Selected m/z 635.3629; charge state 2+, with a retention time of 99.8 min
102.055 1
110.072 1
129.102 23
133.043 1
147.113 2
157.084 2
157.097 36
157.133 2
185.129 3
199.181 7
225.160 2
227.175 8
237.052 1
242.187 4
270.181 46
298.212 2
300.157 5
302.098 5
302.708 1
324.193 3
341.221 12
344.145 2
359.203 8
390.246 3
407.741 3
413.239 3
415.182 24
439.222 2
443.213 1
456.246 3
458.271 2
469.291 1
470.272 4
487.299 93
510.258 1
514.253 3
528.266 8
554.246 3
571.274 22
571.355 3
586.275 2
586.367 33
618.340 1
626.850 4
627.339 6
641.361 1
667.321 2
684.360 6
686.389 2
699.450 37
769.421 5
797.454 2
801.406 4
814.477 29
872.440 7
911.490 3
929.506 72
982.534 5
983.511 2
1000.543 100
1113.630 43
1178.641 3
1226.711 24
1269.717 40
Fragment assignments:
m/z 129.10: a1
m/z 147.11: y1
m/z 157.10: b1
m/z 157.13: internal-LA-CO
m/z 185.13: internal-LA
m/z 242.19: a2
m/z 270.18: b2
m/z 300.16: internal-LAD
m/z 302.10: internal-ADD
m/z 341.22: b3
m/z 344.15: internal-DDL
m/z 390.25: y3
m/z 407.74: y7²⁺
m/z 415.18: internal-LADD
m/z 443.21: internal-DDLV
m/z 456.25: b4
m/z 469.29: y4-H2O
m/z 470.27: y4-NH3
m/z 487.30: y4
m/z 571.27: b5
m/z 586.37: y5
m/z 626.85: precursor-NH3²⁺
m/z 684.36: b6
m/z 699.45: y6
m/z 797.45: y7-NH3
m/z 814.48: y7
m/z 911.49: y8-H2O
m/z 929.51: y8
m/z 982.53: y9-H2O
m/z 983.51: y9-NH3
m/z 1000.54: y9
m/z 1113.63: y10
m/z 1269.72: precursor
Ranked matches:
* (carb)-LLADDLVPSRK, medium
Precursor neutral mass: 1268.711 Da

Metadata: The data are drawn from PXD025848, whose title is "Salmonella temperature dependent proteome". This one is from Salmonella enterica subsp. enterica serovar Typhimurium str. 14028S. The sample: strain: 14028s (NCTC 12023); genotype: wild type; material: whole cell lysate; treatment: growth temperature 20 °C; medium: LB medium. Digestion of the proteins employed trypsin. These spectra were measured on Q Exactive.